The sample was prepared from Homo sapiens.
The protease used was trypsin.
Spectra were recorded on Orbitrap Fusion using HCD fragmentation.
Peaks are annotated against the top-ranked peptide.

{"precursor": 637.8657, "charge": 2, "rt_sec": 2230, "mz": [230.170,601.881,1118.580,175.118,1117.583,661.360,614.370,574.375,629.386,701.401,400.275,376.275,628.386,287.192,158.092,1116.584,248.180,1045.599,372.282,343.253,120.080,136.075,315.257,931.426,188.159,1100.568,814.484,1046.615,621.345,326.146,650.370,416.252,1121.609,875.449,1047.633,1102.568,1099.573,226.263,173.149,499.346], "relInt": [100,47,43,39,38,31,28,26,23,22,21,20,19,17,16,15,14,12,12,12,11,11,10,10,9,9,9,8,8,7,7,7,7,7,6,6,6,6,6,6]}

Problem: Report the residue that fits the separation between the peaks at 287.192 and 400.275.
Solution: gap=113.083; residue=leucine or isoleucine (L/I); residue mass=113.084

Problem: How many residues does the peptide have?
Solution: The peptide is 10 residues long.

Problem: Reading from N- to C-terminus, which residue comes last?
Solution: That is arginine (R).

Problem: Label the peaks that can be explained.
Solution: 230.170 = intact tag, 175.118 = y1, 661.360 = y6, 614.370 = b4, 701.401 = b5, 400.275 = b2, 287.192 = b1, 158.092 = y1-NH3, 372.282 = a2, 814.484 = b6, 875.449 = y8, 499.346 = b3

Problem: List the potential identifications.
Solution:
1. [TMT6plex]-GIVDSITGQR, probability 0.99

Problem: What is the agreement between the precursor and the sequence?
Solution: Error -1.9 ppm vs. calculated m/z 637.8669.

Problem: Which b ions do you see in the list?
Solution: b1, b2, b3, b4, b5 and b6.